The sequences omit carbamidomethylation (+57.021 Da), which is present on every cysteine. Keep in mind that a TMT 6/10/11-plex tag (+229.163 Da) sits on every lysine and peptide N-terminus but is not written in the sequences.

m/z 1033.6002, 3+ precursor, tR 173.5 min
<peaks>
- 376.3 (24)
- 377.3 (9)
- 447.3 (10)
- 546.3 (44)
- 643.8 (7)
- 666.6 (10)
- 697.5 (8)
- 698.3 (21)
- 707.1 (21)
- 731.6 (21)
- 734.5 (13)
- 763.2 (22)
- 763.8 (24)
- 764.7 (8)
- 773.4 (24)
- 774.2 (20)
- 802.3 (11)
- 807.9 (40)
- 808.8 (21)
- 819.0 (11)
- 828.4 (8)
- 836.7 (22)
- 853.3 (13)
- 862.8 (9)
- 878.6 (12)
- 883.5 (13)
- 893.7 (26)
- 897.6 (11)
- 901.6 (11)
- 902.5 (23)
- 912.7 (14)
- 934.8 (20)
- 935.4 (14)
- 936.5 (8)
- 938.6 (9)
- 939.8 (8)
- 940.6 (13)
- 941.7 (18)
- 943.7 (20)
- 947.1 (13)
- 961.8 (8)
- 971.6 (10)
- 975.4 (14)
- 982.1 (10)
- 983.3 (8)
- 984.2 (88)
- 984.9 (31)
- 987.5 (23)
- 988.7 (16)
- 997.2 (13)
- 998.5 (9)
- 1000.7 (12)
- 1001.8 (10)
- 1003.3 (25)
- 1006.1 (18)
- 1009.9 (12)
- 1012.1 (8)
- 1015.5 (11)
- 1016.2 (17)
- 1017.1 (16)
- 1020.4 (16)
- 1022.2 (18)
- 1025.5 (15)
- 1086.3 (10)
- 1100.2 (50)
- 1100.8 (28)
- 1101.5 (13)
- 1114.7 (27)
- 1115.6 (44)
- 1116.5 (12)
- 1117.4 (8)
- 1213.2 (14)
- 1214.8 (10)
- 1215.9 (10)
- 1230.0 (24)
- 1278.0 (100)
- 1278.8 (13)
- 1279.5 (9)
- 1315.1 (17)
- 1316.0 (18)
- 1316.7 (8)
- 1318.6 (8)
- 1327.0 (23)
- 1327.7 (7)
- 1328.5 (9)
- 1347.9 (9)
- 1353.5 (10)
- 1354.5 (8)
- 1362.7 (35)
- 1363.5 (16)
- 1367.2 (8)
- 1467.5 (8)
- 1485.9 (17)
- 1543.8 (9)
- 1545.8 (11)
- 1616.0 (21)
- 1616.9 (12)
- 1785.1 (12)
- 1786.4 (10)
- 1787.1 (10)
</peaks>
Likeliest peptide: GETTLAGQLQTTLAGLTVNVQNIVAK
Reliability: 0.90
Elemental formula: C130[13C]8H238N34[15N]2O43 | Precursor error: +1.1 ppm | Explained intensity: 28% | Measured neutral mass: 3097.779 Da | Order not fixed by the main ion series: G1-A6, G7-Q8, Q10-L13, N22-I23
Assigned peaks: 984.2 is b18-H2O++ | 546.3 is y3+ | 807.9 is b14++ | 1362.7 is b25++ | 1100.8 is b9+ | 1114.7 is y8+ | 773.4 is y5+ | 376.3 is y1+ | 987.5 is b8+ | 1327.0 is b24++ | 836.7 is b15++ | 943.7 is b17++ | 883.5 is y6-H2O+ | 1000.7 is y7+ | 1785.1 is b16+ | 802.3 is b6+ | 901.6 is y6+ | 447.3 is y2+ | 1353.5 is b25-H2O++ | 1543.8 is b13+

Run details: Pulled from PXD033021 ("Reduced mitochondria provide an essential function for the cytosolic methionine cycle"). Source species: Paratrimastix pyriformis. Cleavage enzyme: trypsin. Spectra from Orbitrap Fusion, fragmentation method CID. Fragments were measured at unit resolution, so match them within 0.5 m/z.